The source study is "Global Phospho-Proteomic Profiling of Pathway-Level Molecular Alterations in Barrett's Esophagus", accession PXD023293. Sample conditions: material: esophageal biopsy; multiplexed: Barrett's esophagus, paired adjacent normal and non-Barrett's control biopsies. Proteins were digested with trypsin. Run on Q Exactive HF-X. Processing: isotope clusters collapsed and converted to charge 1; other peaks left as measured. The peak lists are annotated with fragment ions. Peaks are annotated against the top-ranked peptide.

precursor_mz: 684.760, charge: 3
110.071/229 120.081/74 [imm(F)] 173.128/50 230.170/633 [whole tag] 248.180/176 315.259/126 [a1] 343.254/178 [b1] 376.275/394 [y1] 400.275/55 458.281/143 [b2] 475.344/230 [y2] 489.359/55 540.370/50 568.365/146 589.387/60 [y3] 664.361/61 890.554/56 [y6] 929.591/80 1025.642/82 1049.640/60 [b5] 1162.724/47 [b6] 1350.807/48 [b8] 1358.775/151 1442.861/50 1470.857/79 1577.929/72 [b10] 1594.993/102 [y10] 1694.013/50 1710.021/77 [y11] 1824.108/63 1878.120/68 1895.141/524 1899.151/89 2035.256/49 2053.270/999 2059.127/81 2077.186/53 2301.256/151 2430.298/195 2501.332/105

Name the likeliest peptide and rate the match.
[TMT6plex]-IDFSK[TMT6plex]LTSLNVK[TMT6plex]
Confidence: 0.99

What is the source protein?
Polypyrimidine tract-binding protein 3 (PTBP3, O95758), residues 253 to 264; the same sequence is also encoded elsewhere (other genes: 1).

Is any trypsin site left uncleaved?
The enzyme failed to cut after K5, giving a count of 1.

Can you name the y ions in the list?
y1, y2, y3, y6, y10 and y11.